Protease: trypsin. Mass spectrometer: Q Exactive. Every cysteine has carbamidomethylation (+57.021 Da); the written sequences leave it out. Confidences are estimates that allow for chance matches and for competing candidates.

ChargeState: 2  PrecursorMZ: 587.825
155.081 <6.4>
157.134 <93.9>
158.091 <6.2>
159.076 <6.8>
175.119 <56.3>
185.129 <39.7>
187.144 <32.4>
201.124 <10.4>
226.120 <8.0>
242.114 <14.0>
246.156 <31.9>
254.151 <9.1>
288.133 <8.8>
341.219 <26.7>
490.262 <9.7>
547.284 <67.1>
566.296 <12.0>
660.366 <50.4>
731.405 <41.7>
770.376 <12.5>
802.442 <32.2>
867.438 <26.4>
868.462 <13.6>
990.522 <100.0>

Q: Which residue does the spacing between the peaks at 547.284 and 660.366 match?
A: With a residue mass of 113.084, leucine or isoleucine (L/I) matches the gap of 113.082.

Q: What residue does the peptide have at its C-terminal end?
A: R, arginine.

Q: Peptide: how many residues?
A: It has 12 residues.

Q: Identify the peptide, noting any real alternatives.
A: AISTAAIGLSDR (0.99)

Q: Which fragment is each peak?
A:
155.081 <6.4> unknown
157.134 <93.9> a2
158.091 <6.2> y1-NH3
159.076 <6.8> unknown
175.119 <56.3> y1
185.129 <39.7> b2
187.144 <32.4> unknown
201.124 <10.4> int IS
226.120 <8.0> unknown
242.114 <14.0> unknown
246.156 <31.9> unknown
254.151 <9.1> b3-H2O
288.133 <8.8> unknown
341.219 <26.7> unknown
490.262 <9.7> y4
547.284 <67.1> y5
566.296 <12.0> unknown
660.366 <50.4> y6
731.405 <41.7> y7
770.376 <12.5> unknown
802.442 <32.2> y8
867.438 <26.4> unknown
868.462 <13.6> unknown
990.522 <100.0> y10

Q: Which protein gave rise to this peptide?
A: Uncharacterized protein (THAPSDRAFT_11731, B8CFE1, Thalassiosira pseudonana), residues 218 to 229.

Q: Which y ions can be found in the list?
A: y1, y4, y5, y6, y7, y8 and y10.

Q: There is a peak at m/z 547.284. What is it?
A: That peak, m/z 547.284, is y5: the last 5 residues (GLSDR), charge 1+.